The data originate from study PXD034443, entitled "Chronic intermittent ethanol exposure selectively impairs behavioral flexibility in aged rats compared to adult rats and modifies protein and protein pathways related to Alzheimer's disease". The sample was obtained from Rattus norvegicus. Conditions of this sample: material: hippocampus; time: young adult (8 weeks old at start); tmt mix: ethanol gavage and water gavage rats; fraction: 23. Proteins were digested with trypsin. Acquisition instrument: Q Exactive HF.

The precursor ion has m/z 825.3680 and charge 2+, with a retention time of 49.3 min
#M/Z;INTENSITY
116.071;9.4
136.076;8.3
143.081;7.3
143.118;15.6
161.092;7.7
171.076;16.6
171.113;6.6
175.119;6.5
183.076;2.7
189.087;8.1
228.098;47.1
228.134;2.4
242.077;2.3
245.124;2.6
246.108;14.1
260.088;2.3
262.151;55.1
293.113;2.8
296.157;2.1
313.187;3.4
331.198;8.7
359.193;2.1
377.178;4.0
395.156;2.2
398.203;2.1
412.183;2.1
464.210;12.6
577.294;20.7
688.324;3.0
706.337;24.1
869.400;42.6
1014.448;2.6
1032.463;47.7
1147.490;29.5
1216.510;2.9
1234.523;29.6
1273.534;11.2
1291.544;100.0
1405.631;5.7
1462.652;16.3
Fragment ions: 175.119 y1; 262.151 y2; 377.178 y3; 464.210 y4; 577.294 y5; 706.337 y6; 869.400 y7; 1032.463 y8; 1147.490 y9; 1234.523 y10; 1291.544 y11; 189.087 b2; 246.108 b3; 359.193 b4; 245.124 y2-NH3; 688.324 y6-H2O; 1014.448 y8-H2O; 1216.510 y10-H2O; 171.076 b2-H2O; 228.098 b3-H2O; 398.203 b5-H2O; 161.092 a2; 331.198 a4; 143.118 int GL-CO; 171.113 int GL; 228.134 int GLG; 242.077 int GSD-H2O; 260.088 int GSD; 293.113 int YE; 136.076 imm. Y
Ranked matches:
  STGLGSDYYELSDSR (prob. 99%)
PTMs: none
Calculated monoisotopic mass: 1648.7217 Da
Mass error: -0.1 ppm
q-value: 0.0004
Source protein: Microtubule-associated protein 2 (Map2, P15146)
Neutral mass: 1648.721 Da